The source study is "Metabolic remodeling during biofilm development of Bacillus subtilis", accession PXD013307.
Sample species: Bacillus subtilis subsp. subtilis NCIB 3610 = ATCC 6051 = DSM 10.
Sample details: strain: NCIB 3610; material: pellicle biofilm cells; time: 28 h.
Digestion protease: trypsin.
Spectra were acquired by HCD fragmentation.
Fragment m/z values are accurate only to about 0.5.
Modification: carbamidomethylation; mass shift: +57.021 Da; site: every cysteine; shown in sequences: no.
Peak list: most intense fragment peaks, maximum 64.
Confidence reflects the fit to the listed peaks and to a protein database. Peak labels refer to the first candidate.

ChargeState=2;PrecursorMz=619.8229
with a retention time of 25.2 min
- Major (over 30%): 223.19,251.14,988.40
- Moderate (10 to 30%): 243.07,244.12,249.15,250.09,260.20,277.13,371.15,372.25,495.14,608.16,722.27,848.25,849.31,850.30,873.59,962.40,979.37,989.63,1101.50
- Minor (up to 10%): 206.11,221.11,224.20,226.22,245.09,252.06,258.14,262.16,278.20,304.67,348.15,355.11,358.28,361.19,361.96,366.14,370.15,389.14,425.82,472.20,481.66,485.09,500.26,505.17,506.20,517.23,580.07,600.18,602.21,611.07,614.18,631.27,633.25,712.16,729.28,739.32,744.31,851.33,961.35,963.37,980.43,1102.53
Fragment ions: 260.20: y2, 389.14: y3, 517.23: y4, 631.27: y5, 744.31: y6, 988.40: y8, 1101.50: y9, 251.14: b2, 366.14: b3, 495.14: b4, 608.16: b5, 722.27: b6, 979.37: b8, 243.07: y2-NH3, 371.15: y3-H2O, 500.26: y4-NH3, 614.18: y5-NH3, 348.15: b3-H2O, 961.35: b8-H2O, 962.40: b8-NH3, 223.19: a2, 611.07: precursor-H2O 2+, 963.37: b8-NH3 iso1, 980.43: b8 iso1, 1102.53: y9 iso1
Possible sequences:
1. HIDELNQEIK, 99%
Precursor error: +0.8 ppm
Cleavages seen: 8 of 9
Protein: ESX secretion system protein YueB (yueB, O32101)
Protein positions: 587-596
Organism: Bacillus subtilis
Measured neutral mass: 1237.631 Da